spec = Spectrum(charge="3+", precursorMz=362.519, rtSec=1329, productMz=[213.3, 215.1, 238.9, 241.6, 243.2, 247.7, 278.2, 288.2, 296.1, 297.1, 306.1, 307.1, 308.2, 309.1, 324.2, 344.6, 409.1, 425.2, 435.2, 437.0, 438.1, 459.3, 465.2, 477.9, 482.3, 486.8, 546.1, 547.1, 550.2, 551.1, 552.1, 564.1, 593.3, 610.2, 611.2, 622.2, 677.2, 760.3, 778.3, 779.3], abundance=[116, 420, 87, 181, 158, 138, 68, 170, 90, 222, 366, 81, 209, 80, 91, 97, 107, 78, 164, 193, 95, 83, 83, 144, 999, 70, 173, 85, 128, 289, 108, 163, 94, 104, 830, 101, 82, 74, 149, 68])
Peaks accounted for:
ion	m/z
y2	306.1
y3	435.2
y4	564.1
y5	677.2
y6	778.3
y8^2	486.8
b3	308.2
b4	409.1
y6-H2O	760.3
y6 iso1	779.3
Possible peptides: {"LGHTIEEMR": "99%"}
Chemical formula: C45H76N14O15S
Bond coverage: 6 of 8
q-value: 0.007
From protein: Sensor histidine kinase CssS (cssS, O32193)
Position in protein: 223-231
Protein's organism: Bacillus subtilis
Neutral mass: 1084.535 Da
Order not fixed by the main ion series: G2-H3, M8-R9

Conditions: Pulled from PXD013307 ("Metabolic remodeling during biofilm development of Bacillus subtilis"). Species of origin: Bacillus subtilis subsp. subtilis NCIB 3610 = ATCC 6051 = DSM 10. Sample details: strain: NCIB 3610; material: pellicle biofilm cells; time: 32 h. The protease used was trypsin. Fragmented using HCD. Low-resolution MS/MS; allow 0.5 m/z on fragment masses.